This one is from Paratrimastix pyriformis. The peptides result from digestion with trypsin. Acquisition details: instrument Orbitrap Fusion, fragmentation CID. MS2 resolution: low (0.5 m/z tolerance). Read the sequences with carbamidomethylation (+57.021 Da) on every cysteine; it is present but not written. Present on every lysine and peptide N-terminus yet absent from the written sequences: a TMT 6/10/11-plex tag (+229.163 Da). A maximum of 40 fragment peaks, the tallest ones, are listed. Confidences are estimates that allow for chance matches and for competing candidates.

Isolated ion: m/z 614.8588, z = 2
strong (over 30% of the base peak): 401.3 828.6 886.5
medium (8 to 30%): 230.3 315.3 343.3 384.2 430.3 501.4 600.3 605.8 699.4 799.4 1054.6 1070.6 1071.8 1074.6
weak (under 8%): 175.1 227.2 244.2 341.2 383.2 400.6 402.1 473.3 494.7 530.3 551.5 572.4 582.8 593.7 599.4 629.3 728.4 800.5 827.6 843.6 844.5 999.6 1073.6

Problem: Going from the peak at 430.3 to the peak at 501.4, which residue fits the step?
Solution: Delta = 71.1; match: alanine (A) (residue mass 71.0).

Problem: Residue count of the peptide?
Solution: Length: 9 residues.

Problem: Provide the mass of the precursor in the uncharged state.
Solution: Taking the proton mass 1.00728 off the m/z and then multiplying by 2 gives 1227.703 Da.

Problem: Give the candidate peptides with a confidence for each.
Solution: ISAVVEPER (0.99)

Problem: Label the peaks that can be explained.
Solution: {"175.1": "y1", "315.3": "a1", "343.3": "b1", "383.2": "y3-H2O", "384.2": "y3-NH3", "401.3": "y3", "402.1": "y3 isotope", "430.3": "b2", "473.3": "a3", "501.4": "b3", "530.3": "y4", "600.3": "b4", "605.8": "precursor-H2O 2+", "629.3": "y5", "699.4": "b5", "728.4": "y6", "799.4": "y7", "828.6": "b6", "886.5": "y8", "1054.6": "b8"}

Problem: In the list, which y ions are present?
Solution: y1, y3, y4, y5, y6, y7 and y8.

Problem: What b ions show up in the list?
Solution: b1, b2, b3, b4, b5, b6 and b8.

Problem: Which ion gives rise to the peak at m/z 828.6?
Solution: m/z 828.6 is b6: the first 6 residues (ISAVVE), charge 1+.

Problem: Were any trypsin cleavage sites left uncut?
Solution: None were missed.